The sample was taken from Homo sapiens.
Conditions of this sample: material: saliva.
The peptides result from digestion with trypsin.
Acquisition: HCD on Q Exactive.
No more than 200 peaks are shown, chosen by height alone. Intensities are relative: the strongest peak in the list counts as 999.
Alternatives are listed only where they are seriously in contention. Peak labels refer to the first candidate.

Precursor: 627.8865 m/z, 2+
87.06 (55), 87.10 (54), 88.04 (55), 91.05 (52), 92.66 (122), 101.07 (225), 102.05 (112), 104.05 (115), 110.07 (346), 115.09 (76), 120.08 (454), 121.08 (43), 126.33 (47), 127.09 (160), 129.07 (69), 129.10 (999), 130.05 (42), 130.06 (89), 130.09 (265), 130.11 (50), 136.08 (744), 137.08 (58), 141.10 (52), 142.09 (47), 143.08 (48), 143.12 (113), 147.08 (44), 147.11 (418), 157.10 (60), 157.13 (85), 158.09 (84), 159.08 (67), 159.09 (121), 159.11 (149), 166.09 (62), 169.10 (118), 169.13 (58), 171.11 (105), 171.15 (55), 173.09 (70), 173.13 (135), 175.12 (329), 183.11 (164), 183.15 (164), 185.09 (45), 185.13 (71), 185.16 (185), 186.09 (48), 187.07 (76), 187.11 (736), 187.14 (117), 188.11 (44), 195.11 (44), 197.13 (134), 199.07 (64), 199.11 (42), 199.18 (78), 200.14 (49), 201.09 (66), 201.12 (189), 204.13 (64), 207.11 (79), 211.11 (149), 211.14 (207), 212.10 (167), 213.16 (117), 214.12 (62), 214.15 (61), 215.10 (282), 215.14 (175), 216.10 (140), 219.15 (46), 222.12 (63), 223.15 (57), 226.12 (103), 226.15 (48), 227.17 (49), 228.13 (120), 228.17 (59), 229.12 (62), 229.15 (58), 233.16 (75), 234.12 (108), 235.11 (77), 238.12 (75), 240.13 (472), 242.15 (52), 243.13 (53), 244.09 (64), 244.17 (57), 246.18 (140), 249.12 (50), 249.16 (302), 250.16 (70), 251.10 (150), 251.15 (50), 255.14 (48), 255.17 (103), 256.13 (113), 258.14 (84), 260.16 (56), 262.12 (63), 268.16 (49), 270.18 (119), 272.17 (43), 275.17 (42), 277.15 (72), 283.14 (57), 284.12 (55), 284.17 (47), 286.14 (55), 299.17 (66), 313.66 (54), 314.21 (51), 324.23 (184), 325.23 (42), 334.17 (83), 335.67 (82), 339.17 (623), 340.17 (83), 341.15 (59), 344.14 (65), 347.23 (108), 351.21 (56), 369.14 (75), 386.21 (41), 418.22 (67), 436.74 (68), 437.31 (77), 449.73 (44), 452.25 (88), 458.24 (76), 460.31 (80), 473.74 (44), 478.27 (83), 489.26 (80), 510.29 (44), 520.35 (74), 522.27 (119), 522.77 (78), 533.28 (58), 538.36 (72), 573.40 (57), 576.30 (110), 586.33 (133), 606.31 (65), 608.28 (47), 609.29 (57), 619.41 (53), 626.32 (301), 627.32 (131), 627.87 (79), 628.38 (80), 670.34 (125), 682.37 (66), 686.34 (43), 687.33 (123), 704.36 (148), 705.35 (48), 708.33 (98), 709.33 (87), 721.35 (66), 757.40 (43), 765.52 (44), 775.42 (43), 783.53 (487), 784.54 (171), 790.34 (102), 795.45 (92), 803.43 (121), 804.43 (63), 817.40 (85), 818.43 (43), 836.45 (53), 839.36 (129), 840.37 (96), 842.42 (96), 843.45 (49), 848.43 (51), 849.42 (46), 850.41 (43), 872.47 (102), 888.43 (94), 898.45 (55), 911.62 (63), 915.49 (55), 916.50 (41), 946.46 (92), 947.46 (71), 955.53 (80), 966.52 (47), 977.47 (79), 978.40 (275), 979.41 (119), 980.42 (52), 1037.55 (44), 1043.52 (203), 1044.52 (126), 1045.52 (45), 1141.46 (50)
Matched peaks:
y(1)-H2O: 129.10
a(2): 187.11
y(7): 783.53
y(1): 147.11
b(2): 215.10
y(1)-NH3: 130.09
y(7) isotope: 784.54
y(2): 246.18
Imm-E: 102.05
y(3): 347.23
b(7): 795.45
y(4): 460.31
b(6): 682.37
b(3): 344.14
y(8): 911.62
y(2)-H2O: 228.17
y(2)-NH3: 229.15
y(5): 573.40
a(1): 88.04
a(2) isotope: 188.11
y(7)-H2O: 765.52
Proposed sequence: DVEKPLILTVK
Match probability: 0.99
Monoisotopic mass: 1253.7595 Da
Error: -0.8 ppm
Matched intensity: 20%
Backbone bonds with an ion: 8 of 10
Protein: Desmoglein-3 (DSG3, P32926)
Residues: 136-146
Cleavage: one end was not made by the enzyme